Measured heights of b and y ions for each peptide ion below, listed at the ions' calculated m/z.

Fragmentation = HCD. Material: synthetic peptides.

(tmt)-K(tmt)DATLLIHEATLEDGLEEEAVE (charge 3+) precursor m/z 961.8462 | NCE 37
148.060 [0.271] y1,
247.129 [0.250] y2,
318.166 [0.062] y3,
351.731 [0.125] b2^2+,
387.250 [0.062] b3^2+,
437.774 [0.104] b4^2+,
494.316 [0.354] b5^2+,
550.858 [0.667] b6^2+,
587.428 [0.125] b1,
607.400 [0.729] b7^2+,
675.929 [0.604] b8^2+,
702.455 [0.167] b2,
740.450 [1.000] b9^2+,
775.969 [0.771] b10^2+,
826.493 [0.521] b11^2+,
874.540 [0.229] b4,
883.035 [0.208] b12^2+,
947.556 [0.333] b13^2+,
987.624 [0.188] b5,
1005.070 [0.521] b14^2+,
1033.580 [0.688] b15^2+,
1090.122 [0.167] b16^2+,
1100.708 [0.313] b6,
1154.644 [0.146] b17^2+,
1213.792 [0.458] b7,
1219.165 [0.104] b18^2+,
1350.851 [0.083] b8

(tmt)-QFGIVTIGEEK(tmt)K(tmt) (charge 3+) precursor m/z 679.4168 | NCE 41
120.081 [0.060] F immonium,
358.229 [1.000] b1,
367.270 [0.150] y2^2+,
376.276 [0.670] y1,
431.792 [0.130] y3^2+,
505.297 [0.300] b2,
524.824 [0.180] y5^2+,
562.319 [0.670] b3,
581.366 [0.120] y6^2+,
631.890 [0.190] y7^2+,
675.403 [0.830] b4,
681.424 [0.120] y8^2+,
733.534 [0.170] y2,
766.477 [0.080] y10^2+,
774.471 [0.410] b5,
840.011 [0.190] y11^2+,
862.576 [0.100] y3,
875.519 [0.260] b6,
988.603 [0.080] b7,
991.619 [0.070] y4,
1045.624 [0.080] b8,
1048.640 [0.490] y5,
1161.724 [0.150] y6,
1262.772 [0.250] y7,
1361.840 [0.110] y8

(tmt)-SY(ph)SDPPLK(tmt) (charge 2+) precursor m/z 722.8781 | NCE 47
317.202 [0.510] b1,
376.276 [0.940] y1,
489.360 [0.220] y2,
560.232 [0.120] b2,
586.413 [0.840] y3,
647.264 [0.140] b3,
683.465 [1.000] y4,
762.291 [0.880] b4,
859.344 [0.030] b5

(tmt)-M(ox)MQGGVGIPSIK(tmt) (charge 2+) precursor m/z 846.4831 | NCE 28
376.276 [0.340] y1,
377.206 [0.070] b1,
489.360 [0.060] y2,
508.246 [0.060] b2,
576.392 [0.020] y3,
636.305 [0.080] b3,
673.445 [1.000] y4,
693.326 [0.040] b4,
786.529 [0.040] y5,
843.550 [0.250] y6,
849.416 [0.110] b6,
906.438 [0.090] b7,
942.619 [0.040] y7,
999.640 [0.060] y8,
1019.522 [0.380] b8,
1056.661 [0.110] y9,
1184.720 [0.040] y10,
1315.760 [0.050] y11,
1316.690 [0.050] b11

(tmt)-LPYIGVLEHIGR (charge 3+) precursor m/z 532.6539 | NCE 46
175.119 [0.150] y1,
232.140 [0.150] y2,
241.645 [0.090] y4^2+,
343.254 [1.000] b1,
345.224 [0.170] y3,
440.307 [0.160] b2,
482.283 [0.250] y4,
603.370 [0.570] b3,
611.326 [0.160] y5,
716.454 [0.080] b4,
724.410 [0.150] y6,
773.476 [0.250] b5,
823.478 [0.030] y7,
872.544 [0.030] b6,
880.500 [0.110] y8,
993.584 [0.020] y9

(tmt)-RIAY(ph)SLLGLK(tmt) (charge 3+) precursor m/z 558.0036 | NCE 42
193.639 [0.150] b1^2+,
245.184 [0.010] y2^2+,
250.181 [0.030] b2^2+,
285.700 [0.240] b3^2+,
376.276 [0.590] y1,
386.271 [0.110] b1,
407.215 [0.370] b4^2+,
450.731 [0.600] b5^2+,
489.360 [0.220] y2,
499.355 [0.040] b2,
507.273 [0.220] b6^2+,
546.381 [1.000] y3,
563.815 [0.060] b7^2+,
570.393 [0.040] b3,
592.326 [0.070] b8^2+,
659.465 [0.260] y4,
772.549 [0.030] y5,
813.422 [0.030] b4,
859.581 [0.020] y6,
900.454 [0.080] b5,
1013.538 [0.060] b6,
1126.622 [0.010] b7,
1183.644 [0.020] b8

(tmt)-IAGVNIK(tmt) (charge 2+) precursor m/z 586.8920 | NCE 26
343.254 [0.800] b1,
376.276 [0.410] y1,
414.291 [0.410] b2,
471.313 [0.160] b3,
489.360 [0.130] y2,
570.381 [0.280] b4,
603.403 [0.350] y3,
684.424 [0.190] b5,
702.471 [0.120] y4,
759.493 [0.530] y5,
797.508 [0.230] b6,
830.530 [1.000] y6